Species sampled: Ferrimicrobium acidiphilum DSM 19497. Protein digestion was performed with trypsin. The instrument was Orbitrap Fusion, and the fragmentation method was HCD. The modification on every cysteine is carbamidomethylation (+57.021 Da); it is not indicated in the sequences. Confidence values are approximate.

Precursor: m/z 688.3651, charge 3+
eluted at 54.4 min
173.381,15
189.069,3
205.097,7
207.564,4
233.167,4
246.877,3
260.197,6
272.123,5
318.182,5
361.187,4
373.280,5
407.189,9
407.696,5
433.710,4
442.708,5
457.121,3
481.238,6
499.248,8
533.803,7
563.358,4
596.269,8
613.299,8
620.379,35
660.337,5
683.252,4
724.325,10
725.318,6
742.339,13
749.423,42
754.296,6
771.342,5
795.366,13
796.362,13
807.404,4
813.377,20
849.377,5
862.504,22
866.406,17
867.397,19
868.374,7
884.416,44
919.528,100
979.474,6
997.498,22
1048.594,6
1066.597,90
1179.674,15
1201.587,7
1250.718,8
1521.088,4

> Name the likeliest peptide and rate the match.
EAALNGGEAAIFGLEGW[+3.9949]LLK
P(correct): 90%
Close rivals: none close

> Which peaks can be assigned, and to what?
205.097: internal FG
260.197: y2
272.123: b3
318.182: internal IFG
361.187: internal GW[+3.9949]L
373.280: y3
481.238: b5-H2O
499.248: b5
533.803: y9²⁺
563.358: y4
596.269: b7-NH3
613.299: b7
620.379: y5
724.325: b8-H2O
725.318: b8-NH3
742.339: b8
749.423: y6
795.366: b9-H2O
813.377: b9
862.504: y7
866.406: b10-H2O
867.397: b10-NH3
884.416: b10
919.528: y8
997.498: b11
1048.594: y9-H2O
1066.597: y9
1179.674: y10
1201.587: b13
1250.718: y11

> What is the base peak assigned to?
The identity of the m/z 919.528 peak is y8: the last 8 residues (GLEGWLLK), charge 1+.

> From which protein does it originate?
Aspartyl/asparaginyl beta-hydroxylase (FEAC_21390, A0A0D8FS92), residues 32 to 51.